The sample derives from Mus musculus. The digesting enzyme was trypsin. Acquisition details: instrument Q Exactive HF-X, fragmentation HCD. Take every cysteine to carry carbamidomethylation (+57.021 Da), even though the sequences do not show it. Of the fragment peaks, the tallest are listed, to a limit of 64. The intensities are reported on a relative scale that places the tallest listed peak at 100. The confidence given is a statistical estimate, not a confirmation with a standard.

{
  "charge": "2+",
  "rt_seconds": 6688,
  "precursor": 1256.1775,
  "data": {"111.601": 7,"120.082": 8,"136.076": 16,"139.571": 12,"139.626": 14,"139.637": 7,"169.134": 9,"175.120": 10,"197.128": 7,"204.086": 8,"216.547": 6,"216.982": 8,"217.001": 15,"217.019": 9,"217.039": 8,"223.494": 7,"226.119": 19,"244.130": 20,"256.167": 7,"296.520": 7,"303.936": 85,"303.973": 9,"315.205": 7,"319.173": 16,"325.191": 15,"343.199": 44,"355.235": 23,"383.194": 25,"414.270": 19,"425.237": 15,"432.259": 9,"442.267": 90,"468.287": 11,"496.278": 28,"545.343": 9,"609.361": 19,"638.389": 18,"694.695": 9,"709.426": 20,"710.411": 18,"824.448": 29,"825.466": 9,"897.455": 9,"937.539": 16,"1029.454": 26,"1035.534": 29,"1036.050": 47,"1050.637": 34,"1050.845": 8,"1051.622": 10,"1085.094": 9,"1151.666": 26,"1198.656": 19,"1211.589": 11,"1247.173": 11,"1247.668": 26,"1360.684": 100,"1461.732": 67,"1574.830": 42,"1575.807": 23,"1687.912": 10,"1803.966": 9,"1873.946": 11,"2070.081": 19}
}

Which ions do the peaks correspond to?
175.120 y1 +R | 319.173 y3 +SG | 432.259 y4 +L | 545.343 y5 +L | 1360.684 y12 | 1461.732 y13 +T | 1574.830 y14 +I | 1687.912 y15 +I | 1873.946 y17 +AD | 2070.081 y19 +PV | 1035.534 y19²⁺ | 1085.094 y20²⁺ +V | 1198.656 y22²⁺ +KV | 244.130 b2 +DK | 343.199 b3 +V | 442.267 b4 +V | 638.389 b6 +PV | 709.426 b7 +A | 824.448 b8 +D | 937.539 b9 +I | 1050.637 b10 +I | 1151.666 b11 +T | 226.119 b2-H2O | 325.191 b3-H2O | 425.237 b4-NH3 | 315.205 a3 | 414.270 a4 | 1247.173 p-H2O²⁺ | 1247.668 p-NH3²⁺ | 169.134 internal VP-CO | 197.128 internal VP | 383.194 internal PVAD | 496.278 internal PVADI | 609.361 internal PVADII | 120.082 immonium F

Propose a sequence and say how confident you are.
DKVVPVADIITPNQFEAELLSGR
P(correct): 99%

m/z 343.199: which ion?
m/z: 343.199 | Ion: b3 | Description: the first 3 residues (DKV), charge 1+

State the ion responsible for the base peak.
Identity of m/z 1360.684: y12 - the last 12 residues (PNQFEAELLSGR), charge 1+.